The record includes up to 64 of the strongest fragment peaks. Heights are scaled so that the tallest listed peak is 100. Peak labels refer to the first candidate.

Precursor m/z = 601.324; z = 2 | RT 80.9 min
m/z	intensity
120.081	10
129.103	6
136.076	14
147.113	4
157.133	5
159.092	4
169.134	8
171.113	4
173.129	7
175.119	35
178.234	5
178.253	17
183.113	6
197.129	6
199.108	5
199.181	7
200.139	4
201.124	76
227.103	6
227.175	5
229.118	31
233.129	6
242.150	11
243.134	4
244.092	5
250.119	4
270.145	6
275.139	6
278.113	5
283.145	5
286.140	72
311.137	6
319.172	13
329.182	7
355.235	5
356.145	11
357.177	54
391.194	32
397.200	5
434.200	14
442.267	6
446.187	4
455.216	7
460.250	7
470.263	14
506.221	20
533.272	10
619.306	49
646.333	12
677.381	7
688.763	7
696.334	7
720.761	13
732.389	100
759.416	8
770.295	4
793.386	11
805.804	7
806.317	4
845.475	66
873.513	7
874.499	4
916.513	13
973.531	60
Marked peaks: 732.389 [y6], 201.124 [a2], 286.140 [b3], 845.475 [y7], 973.531 [y9], 357.177 [b4], 619.306 [y5], 175.119 [y1], 391.194 [y3], 229.118 [b2], 506.221 [y4], 470.263 [b5], 916.513 [y8], 242.150 [int(LGA)], 329.182 [a4], 199.181 [int(II-28)], 442.267 [a5], 355.235 [int(LGAI)], 227.175 [int(II)], 171.113 [int(LG)]
Proposed sequence: DLGAIIIDTDR (99%)
Molecular formula: C51H88N14O19
Calculated monoisotopic mass: 1200.6350 Da
Explained intensity: 68%
Bonds covered: 8 of 10
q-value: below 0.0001

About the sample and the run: The sample was obtained from Moorella thermoacetica ATCC 39073. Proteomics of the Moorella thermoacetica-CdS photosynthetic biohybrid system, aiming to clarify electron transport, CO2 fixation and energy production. Recorded for this sample: strain: ATCC 39073. Digestion protease: trypsin. The mass spectrometer used was Orbitrap Fusion Lumos, with HCD as the fragmentation method.